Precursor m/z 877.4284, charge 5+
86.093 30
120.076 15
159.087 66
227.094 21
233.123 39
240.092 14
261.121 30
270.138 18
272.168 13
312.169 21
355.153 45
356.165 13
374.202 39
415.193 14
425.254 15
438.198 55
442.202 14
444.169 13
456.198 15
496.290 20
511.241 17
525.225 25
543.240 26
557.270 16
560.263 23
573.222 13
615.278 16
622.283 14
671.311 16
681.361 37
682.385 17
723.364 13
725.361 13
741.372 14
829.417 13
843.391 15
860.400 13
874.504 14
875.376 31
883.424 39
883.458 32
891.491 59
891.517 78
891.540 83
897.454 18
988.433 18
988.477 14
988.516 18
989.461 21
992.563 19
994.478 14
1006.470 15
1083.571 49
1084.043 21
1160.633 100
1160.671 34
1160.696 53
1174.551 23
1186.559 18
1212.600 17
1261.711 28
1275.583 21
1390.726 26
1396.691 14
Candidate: VQADEQFGIWLDSSSPEQTVPYLWSEETPATPIGQAIHR
Reliability: highly likely
Modifications: none
Calculated monoisotopic mass: 4382.1131 Da
Error: -1.7 ppm
Intensity explained: 26%
Bond coverage: 14 of 38
Source protein: Cytoplasmic dynein 1 heavy chain 1 (DYNC1H1, Q14204)
Protein positions: 3951-3989
Protein's organism: Homo sapiens
Order not shown by the fragments: V1-E5, F7-G8, L11-D12, S13-V20, P21-E26, P29-A30, P32-Q35, I37-R39
Assignments: 425.254 -> y3, 444.169 -> internal QADE, 496.290 -> y4, 525.225 -> b5-H2O, 543.240 -> b5, 671.311 -> b6, 874.504 -> y8-NH3, 875.376 -> b8, 891.517 -> y8, 988.477 -> b9, 992.563 -> y9, 994.478 -> y27+++, 1083.571 -> y19++, 1160.671 -> y11, 1174.551 -> b10, 1261.711 -> y12, 1390.726 -> y13

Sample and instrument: The sample under study is from Homo sapiens. Deep one-shot shotgun proteome profiling of an adult human dermal fibroblast cell line using a two-meter monolithic silica C18 capillary column without prefractionation. Triplicate measurements were merged to build a customised protein database for a project on iPS cells. Digestion was done with trypsin. Note that the instrument was TripleTOF 5600.